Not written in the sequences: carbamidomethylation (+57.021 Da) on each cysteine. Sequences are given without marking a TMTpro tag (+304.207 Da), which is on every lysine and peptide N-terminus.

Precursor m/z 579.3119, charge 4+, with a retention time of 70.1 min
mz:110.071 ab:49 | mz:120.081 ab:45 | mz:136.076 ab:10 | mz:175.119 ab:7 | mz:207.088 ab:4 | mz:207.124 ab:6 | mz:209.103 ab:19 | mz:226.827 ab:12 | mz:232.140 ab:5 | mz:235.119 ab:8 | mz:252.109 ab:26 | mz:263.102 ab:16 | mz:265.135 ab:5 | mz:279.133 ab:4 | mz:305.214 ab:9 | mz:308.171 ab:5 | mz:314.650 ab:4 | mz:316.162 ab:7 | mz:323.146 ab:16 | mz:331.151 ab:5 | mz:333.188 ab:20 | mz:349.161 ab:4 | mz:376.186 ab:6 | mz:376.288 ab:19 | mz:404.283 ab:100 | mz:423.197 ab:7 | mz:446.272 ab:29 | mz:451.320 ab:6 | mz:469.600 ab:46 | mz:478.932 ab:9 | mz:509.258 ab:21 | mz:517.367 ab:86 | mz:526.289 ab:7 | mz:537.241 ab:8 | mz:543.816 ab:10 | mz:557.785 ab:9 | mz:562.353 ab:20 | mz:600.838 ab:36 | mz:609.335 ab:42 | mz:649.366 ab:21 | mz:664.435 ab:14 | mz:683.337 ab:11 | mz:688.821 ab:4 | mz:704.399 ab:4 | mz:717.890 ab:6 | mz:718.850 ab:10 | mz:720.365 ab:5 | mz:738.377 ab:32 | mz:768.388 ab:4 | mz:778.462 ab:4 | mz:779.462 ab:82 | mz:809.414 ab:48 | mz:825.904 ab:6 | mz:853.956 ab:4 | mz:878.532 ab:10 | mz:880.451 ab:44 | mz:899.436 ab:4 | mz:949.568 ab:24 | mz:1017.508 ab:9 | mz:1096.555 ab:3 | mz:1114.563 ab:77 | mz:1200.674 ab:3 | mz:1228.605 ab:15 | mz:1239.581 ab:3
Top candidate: VIFDVAHNPHAAEYLTGR (high)
Molecular formula: C99[13C]7H161N27[15N]2O29
Error: -0.2 ppm
Explained intensity: 89%
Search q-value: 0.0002
Measured neutral mass: 2313.218 Da
Residues the ladder does not order: none
Peak labels:
- 175.119: y_1
- 232.140: y_2
- 333.188: y_3
- 446.272: y_4
- 609.335: y_5
- 738.377: y_6
- 809.414: y_7
- 880.451: y_8
- 1017.508: y_9
- 509.258: y_9++
- 1114.563: y_10
- 557.785: y_10++
- 1228.605: y_11
- 683.337: y_12++
- 718.850: y_13++
- 768.388: y_14++
- 825.904: y_15++
- 899.436: y_16++
- 404.283: b_1
- 517.367: b_2
- 664.435: b_3
- 779.462: b_4
- 878.532: b_5
- 949.568: b_6
- 543.816: b_7++
- 1200.674: b_8
- 600.838: b_8++
- 649.366: b_9++
- 717.890: b_10++
- 478.932: b_10+++
- 526.289: b_12+++
- 316.162: y_3-NH3
- 720.365: y_6-H2O
- 1096.555: y_10-H2O
- 376.288: a_1
- 207.124: internal PH-CO
- 209.103: internal AH
- 235.119: internal PH
- 252.109: internal HN
- 263.102: internal FD
- 308.171: internal VAH
- 323.146: internal AHN
- 349.161: internal HNP
- 376.186: internal IFD
- 423.197: internal DVAH
- 110.071: imm H
- 120.081: imm F
- 136.076: imm Y
- 305.214: intact tag

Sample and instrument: Protein cleavage by trypsin. Acquired on Orbitrap Fusion Lumos.